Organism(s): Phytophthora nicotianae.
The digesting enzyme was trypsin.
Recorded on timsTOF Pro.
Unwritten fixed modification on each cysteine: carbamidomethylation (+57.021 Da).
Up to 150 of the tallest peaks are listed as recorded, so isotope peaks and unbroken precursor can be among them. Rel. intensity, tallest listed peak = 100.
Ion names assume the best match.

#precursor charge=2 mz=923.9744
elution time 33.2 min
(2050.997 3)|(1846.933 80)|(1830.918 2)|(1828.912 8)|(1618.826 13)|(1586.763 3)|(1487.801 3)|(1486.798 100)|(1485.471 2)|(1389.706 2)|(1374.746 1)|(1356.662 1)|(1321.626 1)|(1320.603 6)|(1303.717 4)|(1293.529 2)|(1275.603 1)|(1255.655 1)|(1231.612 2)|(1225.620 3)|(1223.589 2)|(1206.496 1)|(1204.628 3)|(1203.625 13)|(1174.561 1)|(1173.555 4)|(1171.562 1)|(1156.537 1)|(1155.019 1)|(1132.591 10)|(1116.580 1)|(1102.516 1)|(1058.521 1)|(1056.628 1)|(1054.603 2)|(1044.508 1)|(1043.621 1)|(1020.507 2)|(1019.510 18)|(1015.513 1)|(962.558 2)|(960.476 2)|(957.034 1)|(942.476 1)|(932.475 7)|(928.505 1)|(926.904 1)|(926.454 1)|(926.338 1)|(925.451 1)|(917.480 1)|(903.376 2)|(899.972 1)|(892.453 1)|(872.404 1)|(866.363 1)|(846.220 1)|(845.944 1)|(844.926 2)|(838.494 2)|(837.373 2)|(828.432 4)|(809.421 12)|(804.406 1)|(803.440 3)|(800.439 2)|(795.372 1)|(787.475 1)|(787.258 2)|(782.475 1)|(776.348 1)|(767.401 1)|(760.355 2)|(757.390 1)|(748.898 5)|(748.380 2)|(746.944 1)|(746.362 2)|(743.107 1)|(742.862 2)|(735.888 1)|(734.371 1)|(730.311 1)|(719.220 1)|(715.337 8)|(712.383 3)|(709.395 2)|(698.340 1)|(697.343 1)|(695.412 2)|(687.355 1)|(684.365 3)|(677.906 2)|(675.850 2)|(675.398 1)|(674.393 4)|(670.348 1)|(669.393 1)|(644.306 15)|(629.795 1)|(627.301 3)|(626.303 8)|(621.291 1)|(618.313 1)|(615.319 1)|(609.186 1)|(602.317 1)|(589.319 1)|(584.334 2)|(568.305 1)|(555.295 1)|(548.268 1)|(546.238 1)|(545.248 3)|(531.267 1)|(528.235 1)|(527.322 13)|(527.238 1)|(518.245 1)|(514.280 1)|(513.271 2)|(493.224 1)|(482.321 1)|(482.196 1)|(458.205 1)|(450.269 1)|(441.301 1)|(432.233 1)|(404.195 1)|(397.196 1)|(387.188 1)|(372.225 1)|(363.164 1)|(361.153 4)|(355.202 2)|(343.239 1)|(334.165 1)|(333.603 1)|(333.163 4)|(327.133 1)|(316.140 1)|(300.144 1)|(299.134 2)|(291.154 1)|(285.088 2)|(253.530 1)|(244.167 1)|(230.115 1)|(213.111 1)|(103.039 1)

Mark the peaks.
244.167 y2; 343.239 y3; 527.322 y5; 674.393 y6; 803.440 y7; 932.475 y8; 1019.510 y9; 1132.591 y10; 1203.625 y11; 602.317 y11^2+; 1389.706 y13; 1486.798 y14; 809.421 y15^2+; 844.926 y16^2+; 230.115 b3; 361.153 b4; 458.205 b5; 545.248 b6; 644.306 b7; 715.337 b8; 828.432 b9; 1044.508 b11; 1173.555 b12; 1320.603 b13; 527.238 b6-18; 626.303 b7-18; 697.343 b8-18; 333.163 a4; 687.355 a8; 800.439 a9; 1846.933 prec; 355.202 internal PSVA; 334.165 a4 M+1; 627.301 b7-18 M+1; 675.398 y6 M+1; 698.340 b8-18 M+1; 1020.507 y9 M+1; 1174.561 b12 M+1; 1204.628 y11 M+1; 1487.801 y14 M+1

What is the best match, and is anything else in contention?
ASAMPSVALSEEFPSVPK, secure, 99%

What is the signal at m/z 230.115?
The peak at m/z 230.115 comes from b3, that is, the first 3 residues (ASA), charge 1+.

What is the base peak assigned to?
It is y14 at m/z 1486.798: the last 14 residues (PSVALSEEFPSVPK), charge 1+.

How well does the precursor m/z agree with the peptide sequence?
m/z (calc) = 923.9664; error = +8.7 ppm.

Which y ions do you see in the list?
y2, y3, y5, y6, y7, y8, y9, y10, y11, y13, y14, y15 and y16.